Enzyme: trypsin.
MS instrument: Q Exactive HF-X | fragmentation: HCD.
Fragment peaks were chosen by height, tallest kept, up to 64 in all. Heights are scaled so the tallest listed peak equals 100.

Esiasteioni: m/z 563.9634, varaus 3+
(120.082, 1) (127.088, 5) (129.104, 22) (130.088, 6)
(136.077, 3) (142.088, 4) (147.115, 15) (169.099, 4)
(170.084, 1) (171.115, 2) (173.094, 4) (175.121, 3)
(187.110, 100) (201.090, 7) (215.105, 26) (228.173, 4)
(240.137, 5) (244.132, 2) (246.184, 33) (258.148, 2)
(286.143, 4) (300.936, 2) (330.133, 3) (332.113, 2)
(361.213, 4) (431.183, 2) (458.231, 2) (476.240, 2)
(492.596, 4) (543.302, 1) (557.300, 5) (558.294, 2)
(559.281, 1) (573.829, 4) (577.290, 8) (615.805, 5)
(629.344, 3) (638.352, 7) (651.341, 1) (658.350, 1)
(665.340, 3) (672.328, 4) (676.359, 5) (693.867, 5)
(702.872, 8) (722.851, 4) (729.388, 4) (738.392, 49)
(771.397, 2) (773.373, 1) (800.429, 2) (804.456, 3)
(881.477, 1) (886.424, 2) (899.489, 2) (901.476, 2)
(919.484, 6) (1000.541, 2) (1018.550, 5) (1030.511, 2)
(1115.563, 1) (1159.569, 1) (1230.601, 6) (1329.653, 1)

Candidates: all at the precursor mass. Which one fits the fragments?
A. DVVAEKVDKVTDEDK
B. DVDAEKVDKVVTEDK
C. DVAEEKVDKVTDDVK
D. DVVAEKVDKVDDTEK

C

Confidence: firm, 99%
Fragment matches:
* 147.115 = y1
* 246.184 = y2
* 361.213 = y3
* 476.240 = y4
* 577.290 = y5
* 676.359 = y6
* 804.456 = y7
* 919.484 = y8
* 1018.550 = y9
* 573.829 = y10(2+)
* 638.352 = y11(2+)
* 702.872 = y12(2+)
* 738.392 = y13(2+)
* 492.596 = y13(3+)
* 215.105 = b2
* 286.143 = b3
* 672.328 = b6
* 771.397 = b7
* 886.424 = b8
* 557.300 = b10(2+)
* 665.340 = b12(2+)
* 722.851 = b13(2+)
* 129.104 = y1-H2O
* 130.088 = y1-NH3
* 228.173 = y2-H2O
* 458.231 = y4-H2O
* 559.281 = y5-H2O
* 658.350 = y6-H2O
* 901.476 = y8-H2O
* 1000.541 = y9-H2O
* 629.344 = y11-H2O(2+)
* 693.867 = y12-H2O(2+)
* 729.388 = y13-H2O(2+)
* 187.110 = a2
* 258.148 = a3
* 171.115 = internal VA
* 173.094 = internal AE-CO
* 201.090 = internal AE
* 244.132 = internal DK
* 330.133 = internal AEE
* 332.113 = internal TDD
* 431.183 = internal VTDD